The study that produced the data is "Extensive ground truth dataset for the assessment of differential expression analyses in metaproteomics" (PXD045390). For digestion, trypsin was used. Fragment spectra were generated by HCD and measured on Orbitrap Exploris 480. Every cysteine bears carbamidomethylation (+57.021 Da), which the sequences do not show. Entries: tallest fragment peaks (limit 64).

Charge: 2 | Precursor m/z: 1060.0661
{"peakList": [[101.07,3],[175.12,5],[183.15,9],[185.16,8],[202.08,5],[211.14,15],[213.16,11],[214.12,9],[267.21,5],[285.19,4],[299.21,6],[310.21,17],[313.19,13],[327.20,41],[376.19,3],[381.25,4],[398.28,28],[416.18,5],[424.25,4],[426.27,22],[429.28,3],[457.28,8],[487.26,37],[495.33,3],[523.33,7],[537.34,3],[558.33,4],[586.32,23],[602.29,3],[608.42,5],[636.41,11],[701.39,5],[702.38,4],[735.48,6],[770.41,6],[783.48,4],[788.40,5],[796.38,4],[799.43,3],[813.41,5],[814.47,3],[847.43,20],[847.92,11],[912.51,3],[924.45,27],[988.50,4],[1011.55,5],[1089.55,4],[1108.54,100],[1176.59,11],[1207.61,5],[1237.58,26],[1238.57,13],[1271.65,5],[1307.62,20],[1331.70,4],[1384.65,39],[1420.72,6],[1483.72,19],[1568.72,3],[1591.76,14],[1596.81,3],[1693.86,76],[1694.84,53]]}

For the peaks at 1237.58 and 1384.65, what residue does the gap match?
The spacing of 147.07 matches phenylalanine (F), whose residue mass is 147.07.

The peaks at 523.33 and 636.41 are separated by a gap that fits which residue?
It works out to 113.08, which fits leucine or isoleucine (L/I) (residue mass 113.08).

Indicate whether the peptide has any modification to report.
None to report.

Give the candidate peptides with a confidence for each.
LVGGVPIVFEPSPPQDPTNR, probability 99%

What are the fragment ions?
y10 1108.54
y15 1693.86
b4 327.20
y12 1384.65
y4 487.26
a5 398.28
y8 924.45
y11 1237.58
internal PIVFE 586.32
b5 426.27
y15^2+ 847.43
y13 1483.72
internal VPI 310.21
internal PI 211.14
internal VGGV 313.19
b7 636.41
b2 213.16
internal VGG 214.12
internal PI-28 183.15
a2 185.16
b6 523.33
b8 735.48
a4 299.21
y1 175.12
a7 608.42
imm(Q) 101.07
internal VFE 376.19
y5 602.29
a6 495.33
y14 1596.81